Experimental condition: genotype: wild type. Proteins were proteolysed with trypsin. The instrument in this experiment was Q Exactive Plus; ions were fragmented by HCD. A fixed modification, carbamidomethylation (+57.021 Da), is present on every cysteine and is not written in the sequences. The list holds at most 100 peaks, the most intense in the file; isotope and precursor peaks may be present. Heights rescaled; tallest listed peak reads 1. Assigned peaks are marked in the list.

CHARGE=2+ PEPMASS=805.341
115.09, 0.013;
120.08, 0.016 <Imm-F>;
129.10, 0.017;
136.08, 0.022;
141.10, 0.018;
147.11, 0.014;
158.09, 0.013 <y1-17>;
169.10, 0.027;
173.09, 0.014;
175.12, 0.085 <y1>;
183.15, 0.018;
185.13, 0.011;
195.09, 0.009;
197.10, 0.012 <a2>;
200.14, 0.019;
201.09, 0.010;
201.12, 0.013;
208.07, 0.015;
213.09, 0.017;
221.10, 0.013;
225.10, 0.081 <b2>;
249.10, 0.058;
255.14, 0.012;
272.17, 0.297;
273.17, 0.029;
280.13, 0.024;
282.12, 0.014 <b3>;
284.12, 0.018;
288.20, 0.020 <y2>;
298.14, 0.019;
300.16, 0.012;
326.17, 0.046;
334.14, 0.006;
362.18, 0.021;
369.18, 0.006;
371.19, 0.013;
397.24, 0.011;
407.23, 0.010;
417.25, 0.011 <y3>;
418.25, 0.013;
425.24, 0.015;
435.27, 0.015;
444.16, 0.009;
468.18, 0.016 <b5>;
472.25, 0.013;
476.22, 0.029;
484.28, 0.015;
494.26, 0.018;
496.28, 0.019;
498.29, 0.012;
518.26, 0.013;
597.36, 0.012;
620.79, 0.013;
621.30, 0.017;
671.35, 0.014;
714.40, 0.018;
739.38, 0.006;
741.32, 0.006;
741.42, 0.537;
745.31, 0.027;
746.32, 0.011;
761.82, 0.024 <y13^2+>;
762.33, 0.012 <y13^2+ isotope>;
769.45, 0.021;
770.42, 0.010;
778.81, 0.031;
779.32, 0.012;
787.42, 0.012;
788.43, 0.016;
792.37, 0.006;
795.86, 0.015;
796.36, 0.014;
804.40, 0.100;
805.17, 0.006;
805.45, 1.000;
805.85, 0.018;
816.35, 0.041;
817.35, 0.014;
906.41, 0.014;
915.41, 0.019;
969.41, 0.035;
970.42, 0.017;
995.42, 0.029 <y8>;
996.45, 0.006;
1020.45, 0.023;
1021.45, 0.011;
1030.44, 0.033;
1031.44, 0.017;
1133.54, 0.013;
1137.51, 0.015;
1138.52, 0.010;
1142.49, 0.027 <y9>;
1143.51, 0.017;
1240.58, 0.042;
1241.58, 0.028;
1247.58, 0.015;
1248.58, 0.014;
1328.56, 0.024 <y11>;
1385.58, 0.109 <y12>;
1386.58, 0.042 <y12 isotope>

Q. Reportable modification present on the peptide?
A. None.

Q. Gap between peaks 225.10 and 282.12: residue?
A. The spacing comes out at 57.02. That corresponds to glycine (G), residue mass 57.02.

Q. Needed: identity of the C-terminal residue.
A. R, arginine.

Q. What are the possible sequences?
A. SHGGEFGCTMEELR
Confidence in the match: 99%

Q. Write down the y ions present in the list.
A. y1, y2, y3, y8, y9, y11, y12 and y13.

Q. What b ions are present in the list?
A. b2, b3 and b5.